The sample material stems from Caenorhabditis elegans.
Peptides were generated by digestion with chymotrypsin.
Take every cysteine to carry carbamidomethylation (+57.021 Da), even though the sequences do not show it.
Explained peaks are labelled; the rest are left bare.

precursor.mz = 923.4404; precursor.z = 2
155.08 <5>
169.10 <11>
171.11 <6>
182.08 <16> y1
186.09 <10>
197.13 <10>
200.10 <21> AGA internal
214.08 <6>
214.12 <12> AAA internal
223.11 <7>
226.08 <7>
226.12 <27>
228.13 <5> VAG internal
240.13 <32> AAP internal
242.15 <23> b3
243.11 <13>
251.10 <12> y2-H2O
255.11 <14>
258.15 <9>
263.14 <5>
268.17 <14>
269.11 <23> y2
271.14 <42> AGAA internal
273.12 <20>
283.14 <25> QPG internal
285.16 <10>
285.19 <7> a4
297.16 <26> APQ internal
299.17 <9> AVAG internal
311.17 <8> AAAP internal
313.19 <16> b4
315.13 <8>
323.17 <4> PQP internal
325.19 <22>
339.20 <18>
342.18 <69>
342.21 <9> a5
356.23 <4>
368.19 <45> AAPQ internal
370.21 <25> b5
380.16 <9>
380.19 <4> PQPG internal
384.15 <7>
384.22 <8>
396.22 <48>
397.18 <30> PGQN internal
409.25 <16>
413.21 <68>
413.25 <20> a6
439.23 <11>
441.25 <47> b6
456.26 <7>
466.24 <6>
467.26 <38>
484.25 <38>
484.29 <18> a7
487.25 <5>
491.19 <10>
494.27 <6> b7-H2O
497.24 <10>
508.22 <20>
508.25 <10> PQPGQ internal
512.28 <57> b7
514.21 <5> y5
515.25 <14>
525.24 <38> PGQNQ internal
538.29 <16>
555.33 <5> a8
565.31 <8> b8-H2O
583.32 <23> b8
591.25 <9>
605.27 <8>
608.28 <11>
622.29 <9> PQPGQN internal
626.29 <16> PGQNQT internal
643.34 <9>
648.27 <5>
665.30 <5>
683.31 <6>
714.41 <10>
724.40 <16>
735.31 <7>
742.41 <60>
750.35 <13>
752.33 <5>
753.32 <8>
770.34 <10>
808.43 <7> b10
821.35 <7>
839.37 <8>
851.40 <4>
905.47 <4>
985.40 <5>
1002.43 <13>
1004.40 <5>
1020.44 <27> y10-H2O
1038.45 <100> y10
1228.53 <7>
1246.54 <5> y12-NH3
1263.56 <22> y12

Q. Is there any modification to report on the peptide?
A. No, none to report.

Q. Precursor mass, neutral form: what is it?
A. 1844.866 Da, calculated as (m/z − 1.00728) × 2.

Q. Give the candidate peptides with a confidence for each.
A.
1. AAVAGAAAPQPGQNQTGSSY [99%]

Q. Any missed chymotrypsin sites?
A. No.

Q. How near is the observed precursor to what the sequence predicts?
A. The calculated m/z comes out at 923.4399, for an error of +0.5 ppm.

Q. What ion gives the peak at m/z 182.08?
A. m/z 182.08 = y1; the last residue (Y), charge 1+.

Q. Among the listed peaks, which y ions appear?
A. y1, y2, y5, y10 and y12.